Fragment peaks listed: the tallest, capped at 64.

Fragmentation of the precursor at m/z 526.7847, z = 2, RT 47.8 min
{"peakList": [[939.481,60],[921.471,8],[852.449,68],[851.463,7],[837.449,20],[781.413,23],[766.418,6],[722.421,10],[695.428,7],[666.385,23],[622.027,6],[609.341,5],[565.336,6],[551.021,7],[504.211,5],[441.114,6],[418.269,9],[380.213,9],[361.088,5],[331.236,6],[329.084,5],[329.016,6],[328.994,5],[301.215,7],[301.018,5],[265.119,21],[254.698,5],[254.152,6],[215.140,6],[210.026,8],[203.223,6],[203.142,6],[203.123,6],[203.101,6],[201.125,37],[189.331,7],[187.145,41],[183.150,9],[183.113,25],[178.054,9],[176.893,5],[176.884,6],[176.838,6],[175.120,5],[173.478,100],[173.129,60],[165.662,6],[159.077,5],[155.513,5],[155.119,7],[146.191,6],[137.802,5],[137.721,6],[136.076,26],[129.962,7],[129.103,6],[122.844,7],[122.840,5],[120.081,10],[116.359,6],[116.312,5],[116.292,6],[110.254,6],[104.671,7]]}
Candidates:
* LSADTFSLAK | confident
Elemental formula: C47H77N11O16
Calculated monoisotopic mass: 1051.5550 Da
Intensity explained: 42%
Taxon: Nitratidesulfovibrio vulgaris
Stretches of unproven order: L8-K10
Fragment matches:
- y3, 331.236
- y4, 418.269
- y5, 565.336
- y6, 666.385
- y7, 781.413
- y8, 852.449
- y9, 939.481
- b2, 201.125
- y1-18, 129.103
- y9-18, 921.471
- b2-18, 183.113
- b3-18, 254.152
- a2, 173.129
- int(SA), 159.077
- immonium F, 120.081

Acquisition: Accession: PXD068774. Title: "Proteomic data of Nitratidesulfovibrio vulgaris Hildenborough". Species sampled: Nitratidesulfovibrio vulgaris str. Hildenborough. Sample conditions: strain: Hildenborough DSM 644; material: whole cell pellet; treatment: no sulfamethoxazole; dose: 0 µM; medium: hydrogen, acetate, sulfate; time: day 31, late stationary phase; extract: tryptic digest of crude extract. The proteins underwent trypsin digestion. The spectra come from Orbitrap Fusion, and fragmentation was by HCD.